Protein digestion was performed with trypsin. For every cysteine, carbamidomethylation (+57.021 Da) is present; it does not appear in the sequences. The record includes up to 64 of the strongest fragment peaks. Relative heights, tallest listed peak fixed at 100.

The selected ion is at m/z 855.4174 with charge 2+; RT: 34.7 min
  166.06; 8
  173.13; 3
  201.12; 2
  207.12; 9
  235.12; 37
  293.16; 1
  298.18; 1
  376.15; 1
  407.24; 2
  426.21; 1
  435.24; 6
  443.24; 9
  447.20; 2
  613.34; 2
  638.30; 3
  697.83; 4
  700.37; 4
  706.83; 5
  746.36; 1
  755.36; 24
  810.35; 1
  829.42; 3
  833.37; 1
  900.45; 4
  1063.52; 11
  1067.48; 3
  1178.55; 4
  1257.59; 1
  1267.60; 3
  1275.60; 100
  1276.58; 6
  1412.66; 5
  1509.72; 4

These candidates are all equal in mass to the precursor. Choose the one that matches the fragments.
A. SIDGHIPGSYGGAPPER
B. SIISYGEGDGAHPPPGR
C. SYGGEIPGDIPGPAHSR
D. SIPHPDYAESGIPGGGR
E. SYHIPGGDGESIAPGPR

D

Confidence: 0.99
Matched peaks: 173.13 [a2], 201.12 [b2], 207.12 [internal PH-CO], 235.12 [internal PH], 298.18 [b3], 376.15 [internal PDY], 407.24 [a4], 426.21 [y5-NH3], 435.24 [b4], 443.24 [y5], 447.20 [internal PHPD], 613.34 [y7], 638.30 [y13 2+], 697.83 [y14-H2O 2+], 700.37 [y8], 706.83 [y14 2+], 746.36 [y15-H2O 2+], 755.36 [y15 2+], 829.42 [y9], 900.45 [y10], 1063.52 [y11], 1178.55 [y12], 1257.59 [y13-H2O], 1267.60 [b12], 1275.60 [y13], 1412.66 [y14], 1509.72 [y15]